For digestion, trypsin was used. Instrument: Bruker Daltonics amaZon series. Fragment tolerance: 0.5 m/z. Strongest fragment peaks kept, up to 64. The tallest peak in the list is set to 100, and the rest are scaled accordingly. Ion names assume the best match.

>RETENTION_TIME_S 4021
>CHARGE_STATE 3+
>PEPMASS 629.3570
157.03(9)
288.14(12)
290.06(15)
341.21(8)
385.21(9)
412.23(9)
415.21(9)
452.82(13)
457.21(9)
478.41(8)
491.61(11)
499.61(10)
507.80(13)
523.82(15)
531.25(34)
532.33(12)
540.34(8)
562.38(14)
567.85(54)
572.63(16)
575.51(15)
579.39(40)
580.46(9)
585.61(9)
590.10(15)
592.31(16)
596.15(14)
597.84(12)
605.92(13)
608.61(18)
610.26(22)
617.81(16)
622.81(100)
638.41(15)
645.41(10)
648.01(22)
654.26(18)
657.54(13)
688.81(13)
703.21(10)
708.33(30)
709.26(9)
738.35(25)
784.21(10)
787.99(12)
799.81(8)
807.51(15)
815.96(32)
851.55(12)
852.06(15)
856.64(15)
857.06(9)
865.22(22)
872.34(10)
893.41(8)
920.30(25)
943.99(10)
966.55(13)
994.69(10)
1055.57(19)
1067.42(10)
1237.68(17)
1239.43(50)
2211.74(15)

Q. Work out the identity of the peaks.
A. 288.14 y2 +IR, 579.39 y5 +PGH, 290.06 y5++, 708.33 y6 +E, 920.30 y8 +LV, 341.21 y9+++ +T, 575.51 y11++ +GA, 738.35 y14++ +TSH, 815.96 y16++ +GV, 851.55 y17++ +A, 567.85 y17+++, 605.92 y18+++ +I, 412.23 b5, 865.22 b10, 966.55 b11 +T, 540.34 b12++ +L, 590.10 b13++ +V, 654.26 b14++ +E, 703.21 b15++ +P, 799.81 b17++ +GH, 856.64 b18++ +I, 531.25 b12-H2O++, 645.41 b14-H2O++, 157.03 a2 or y1-H2O, 807.51 y7 or y16-NH3++, 580.46 y5 iso1, 709.26 y6 iso1

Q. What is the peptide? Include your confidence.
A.
* AIAGVTSHGATLVEPGHIR [99%]

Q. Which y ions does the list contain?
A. y2, y5, y6, y8, y9, y11, y14, y16, y17 and y18.

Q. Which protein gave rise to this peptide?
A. 2-dehydropantoate 2-reductase (panE, A0A975BN42), residues 121 to 139.